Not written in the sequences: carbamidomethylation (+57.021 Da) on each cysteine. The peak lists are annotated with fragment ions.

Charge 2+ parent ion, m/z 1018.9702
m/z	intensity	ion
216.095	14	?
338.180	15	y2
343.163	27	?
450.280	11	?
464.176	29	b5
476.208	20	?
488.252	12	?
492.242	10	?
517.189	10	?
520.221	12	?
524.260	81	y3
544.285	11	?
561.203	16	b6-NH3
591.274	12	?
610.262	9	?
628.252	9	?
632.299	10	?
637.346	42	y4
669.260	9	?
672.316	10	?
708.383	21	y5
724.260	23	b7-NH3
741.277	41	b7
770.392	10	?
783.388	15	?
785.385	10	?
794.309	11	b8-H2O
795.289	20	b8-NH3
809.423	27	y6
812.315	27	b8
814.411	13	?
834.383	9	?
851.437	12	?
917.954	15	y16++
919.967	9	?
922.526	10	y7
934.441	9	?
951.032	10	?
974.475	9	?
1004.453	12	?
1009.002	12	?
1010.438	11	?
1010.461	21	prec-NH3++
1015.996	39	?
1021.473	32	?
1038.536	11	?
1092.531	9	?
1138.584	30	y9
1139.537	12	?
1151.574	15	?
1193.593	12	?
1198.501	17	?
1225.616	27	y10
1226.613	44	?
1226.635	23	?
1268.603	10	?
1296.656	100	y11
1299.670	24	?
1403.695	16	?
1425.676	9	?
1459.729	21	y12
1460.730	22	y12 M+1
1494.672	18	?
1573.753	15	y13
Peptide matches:
1) SDGGFNYASTDLTALWYR 0.99
Formula: C92H129N23O30
Error: -0.8 ppm
Backbone bonds with an ion: 12 of 17
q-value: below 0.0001
Observed mass: 2035.926 Da
Order not shown by the fragments: S1-D2, G3-F5, T10-D11, Y17-R18

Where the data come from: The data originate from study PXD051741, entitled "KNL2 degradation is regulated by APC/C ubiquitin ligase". Organism of origin: Arabidopsis thaliana. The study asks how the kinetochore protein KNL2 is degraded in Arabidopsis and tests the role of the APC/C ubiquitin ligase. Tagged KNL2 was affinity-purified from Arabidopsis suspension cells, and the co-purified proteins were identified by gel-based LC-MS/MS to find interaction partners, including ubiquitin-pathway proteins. Peptides were generated by digestion with trypsin. Mass spectrometer: maXis.